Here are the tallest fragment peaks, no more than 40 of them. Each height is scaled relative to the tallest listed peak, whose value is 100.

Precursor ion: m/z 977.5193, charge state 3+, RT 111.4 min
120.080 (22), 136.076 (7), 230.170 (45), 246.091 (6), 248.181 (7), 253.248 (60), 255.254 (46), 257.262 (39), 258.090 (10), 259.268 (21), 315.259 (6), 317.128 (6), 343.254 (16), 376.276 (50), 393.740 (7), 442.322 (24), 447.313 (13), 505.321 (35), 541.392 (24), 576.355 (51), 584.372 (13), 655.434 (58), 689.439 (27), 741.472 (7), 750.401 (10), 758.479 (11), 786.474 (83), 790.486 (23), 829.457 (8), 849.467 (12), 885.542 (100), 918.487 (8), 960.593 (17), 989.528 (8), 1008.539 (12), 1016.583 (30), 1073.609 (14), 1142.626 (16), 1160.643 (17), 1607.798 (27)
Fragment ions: 376.276 = y1 +K[TMT6plex], 505.321 = y2 +E, 576.355 = y3 +A, 689.439 = y4 +L, 790.486 = y5 +T, 960.593 = y7 +GL, 343.254 = b1 +[TMT6plex]-L, 442.322 = b2 +V, 541.392 = b3 +V, 655.434 = b4 +N, 786.474 = b5 +M, 885.542 = b6 +V, 1016.583 = b7 +M, 1073.609 = b8 +G, 1160.643 = b9 +S, 1607.798 = b13, 1142.626 = b9-H2O, 315.259 = a1, 758.479 = a5, 246.091 = NM internal, 317.128 = MNA internal, 120.080 = imm. F, 230.170 = tag ion
Best match: [TMT6plex]-LVVNMVMGSMMNAFSEGLTLAEK[TMT6plex]
Conf.: confident
Close rivals: none
Calculated monoisotopic mass: 2929.5191 Da
Precursor error: +5.8 ppm
Share of listed intensity explained: 71%
Bonds covered: 16 of 22
Protein: Oxidoreductase glyr1 (KIW84_045388, A0A9D5AX55)
Position in protein: 170-192

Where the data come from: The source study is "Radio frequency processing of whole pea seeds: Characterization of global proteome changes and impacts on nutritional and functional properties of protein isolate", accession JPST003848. This sample is of Lathyrus oleraceus subsp. oleraceus origin. Sample details: material: seed protein isolate. Protease: trypsin. The instrument used was Q Exactive.